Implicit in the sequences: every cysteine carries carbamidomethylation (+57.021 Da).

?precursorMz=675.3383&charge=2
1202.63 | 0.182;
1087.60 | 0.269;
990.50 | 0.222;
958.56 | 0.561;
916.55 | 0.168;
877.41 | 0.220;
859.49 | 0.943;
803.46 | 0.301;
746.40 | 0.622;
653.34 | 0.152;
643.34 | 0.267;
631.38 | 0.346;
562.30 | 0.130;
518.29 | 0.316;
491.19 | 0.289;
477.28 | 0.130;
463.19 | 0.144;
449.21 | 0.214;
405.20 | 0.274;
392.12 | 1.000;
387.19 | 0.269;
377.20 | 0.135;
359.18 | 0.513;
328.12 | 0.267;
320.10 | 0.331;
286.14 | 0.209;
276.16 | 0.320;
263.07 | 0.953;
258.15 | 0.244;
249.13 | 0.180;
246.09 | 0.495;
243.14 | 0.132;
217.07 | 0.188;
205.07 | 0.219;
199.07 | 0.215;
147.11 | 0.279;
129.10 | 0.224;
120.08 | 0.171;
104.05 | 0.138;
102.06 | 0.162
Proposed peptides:
* M[Oxidation]DEVLDLLEEK | 0.99
Modified residues: oxidation on M1
Precursor mass error: +14.0 ppm
Share of listed intensity explained: 68%
From protein: Arginine--tRNA ligase (argS, A0AAW9K761)
Position in protein: 264-274
Stretches of unproven order: none
Labelled peaks:
1202.63 | 0.182 = y10;
1087.60 | 0.269 = y9;
990.50 | 0.222 = ?;
958.56 | 0.561 = y8;
916.55 | 0.168 = ?;
877.41 | 0.220 = ?;
859.49 | 0.943 = y7;
803.46 | 0.301 = ?;
746.40 | 0.622 = y6;
653.34 | 0.152 = ?;
643.34 | 0.267 = precursor-CH4SO++;
631.38 | 0.346 = y5;
562.30 | 0.130 = ?;
518.29 | 0.316 = y4;
491.19 | 0.289 = b4;
477.28 | 0.130 = ?;
463.19 | 0.144 = a4;
449.21 | 0.214 = ?;
405.20 | 0.274 = y3;
392.12 | 1.000 = b3;
387.19 | 0.269 = y3-H2O;
377.20 | 0.135 = ?;
359.18 | 0.513 = ?;
328.12 | 0.267 = b3-CH4SO;
320.10 | 0.331 = ?;
286.14 | 0.209 = ?;
276.16 | 0.320 = y2;
263.07 | 0.953 = b2;
258.15 | 0.244 = y2-H2O;
249.13 | 0.180 = ?;
246.09 | 0.495 = ?;
243.14 | 0.132 = internal LE;
217.07 | 0.188 = ?;
205.07 | 0.219 = ?;
199.07 | 0.215 = b2-CH4SO;
147.11 | 0.279 = y1;
129.10 | 0.224 = y1-H2O;
120.08 | 0.171 = ?;
104.05 | 0.138 = imm. M;
102.06 | 0.162 = imm. E

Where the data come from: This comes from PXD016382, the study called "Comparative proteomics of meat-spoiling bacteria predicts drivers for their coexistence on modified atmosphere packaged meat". Sample details: material: bacterial cells; medium: meat simulation medium; time: exponential growth phase. The enzyme used for digestion was trypsin. Data were collected with HCD fragmentation on Q Exactive HF-X.